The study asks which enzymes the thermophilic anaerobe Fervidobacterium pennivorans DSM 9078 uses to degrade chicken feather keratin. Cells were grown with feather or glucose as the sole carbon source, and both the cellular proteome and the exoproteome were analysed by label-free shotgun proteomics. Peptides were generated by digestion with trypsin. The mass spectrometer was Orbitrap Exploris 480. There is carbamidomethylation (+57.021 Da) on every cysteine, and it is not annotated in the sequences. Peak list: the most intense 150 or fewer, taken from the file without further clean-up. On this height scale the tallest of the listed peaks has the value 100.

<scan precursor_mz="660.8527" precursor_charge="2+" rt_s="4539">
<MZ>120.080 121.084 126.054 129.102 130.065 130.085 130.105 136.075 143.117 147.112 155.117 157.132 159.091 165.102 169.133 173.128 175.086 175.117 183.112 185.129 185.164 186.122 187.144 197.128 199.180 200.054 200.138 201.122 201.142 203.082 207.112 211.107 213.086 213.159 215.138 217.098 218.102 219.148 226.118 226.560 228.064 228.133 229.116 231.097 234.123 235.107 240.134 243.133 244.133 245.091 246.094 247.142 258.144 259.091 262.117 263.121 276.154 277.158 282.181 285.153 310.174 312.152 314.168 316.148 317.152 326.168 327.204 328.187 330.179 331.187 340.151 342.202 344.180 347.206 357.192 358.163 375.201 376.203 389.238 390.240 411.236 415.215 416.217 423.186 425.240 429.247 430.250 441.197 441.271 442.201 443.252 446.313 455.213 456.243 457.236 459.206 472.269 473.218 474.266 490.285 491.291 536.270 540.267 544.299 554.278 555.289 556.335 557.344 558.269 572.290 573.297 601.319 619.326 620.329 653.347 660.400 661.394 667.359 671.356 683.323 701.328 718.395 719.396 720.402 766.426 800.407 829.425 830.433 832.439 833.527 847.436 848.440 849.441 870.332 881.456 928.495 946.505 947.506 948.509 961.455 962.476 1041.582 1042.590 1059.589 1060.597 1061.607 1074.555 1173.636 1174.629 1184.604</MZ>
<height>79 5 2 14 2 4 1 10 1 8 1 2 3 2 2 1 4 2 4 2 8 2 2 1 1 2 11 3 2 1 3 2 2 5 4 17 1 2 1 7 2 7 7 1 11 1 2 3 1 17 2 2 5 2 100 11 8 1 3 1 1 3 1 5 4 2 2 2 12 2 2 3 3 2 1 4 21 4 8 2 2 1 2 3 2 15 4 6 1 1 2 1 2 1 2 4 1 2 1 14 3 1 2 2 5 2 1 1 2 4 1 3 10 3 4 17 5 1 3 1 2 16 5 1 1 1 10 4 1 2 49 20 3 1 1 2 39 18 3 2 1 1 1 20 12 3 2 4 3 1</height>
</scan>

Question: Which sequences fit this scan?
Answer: FNLVEVETLEK
How sure: very high

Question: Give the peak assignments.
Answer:
120.080	F immonium
121.084	F immonium isotope
129.102	y1-H2O
130.085	y1-NH3
130.105	y1-H2O isotope
147.112	y1
185.164	LV-CO internal
187.144	TL-CO internal
197.128	TL-H2O internal
200.138	NL-CO internal
201.122	VE-CO internal
201.142	NL-CO internal isotope
211.107	VE-H2O internal
213.086	ET-H2O internal
213.159	LV internal
215.138	TL internal
228.133	NL internal
229.116	VE internal
231.097	ET internal
234.123	a2
243.133	LE internal
245.091	b2-NH3
246.094	b2-NH3 isotope
258.144	y2-H2O
262.117	b2
263.121	b2 isotope
276.154	y2
277.158	y2 isotope
310.174	VEV-H2O internal
326.168	ETL-H2O internal
327.204	NLV internal
328.187	VEV internal
342.202	LVE internal
344.180	ETL internal
347.206	a3
357.192	b3-H2O
375.201	b3
376.203	b3 isotope
389.238	y3
390.240	y3 isotope
415.215	y7-H2O++
441.271	LVEV internal
456.243	NLVE internal
459.206	EVET internal
472.269	y4-H2O
474.266	b4
490.285	y4
491.291	y4 isotope
601.319	y5-H2O
619.326	y5
620.329	y5 isotope
718.395	y6
719.396	y6 isotope
720.402	y6 2nd isotope
829.425	y7-H2O
830.433	y7-H2O isotope
847.436	y7
848.440	y7 isotope
849.441	y7 2nd isotope
928.495	y8-H2O
946.505	y8
947.506	y8 isotope
948.509	y8 2nd isotope
1041.582	y9-H2O
1042.590	y9-H2O isotope
1059.589	y9
1060.597	y9 isotope
1061.607	y9 2nd isotope
1173.636	y10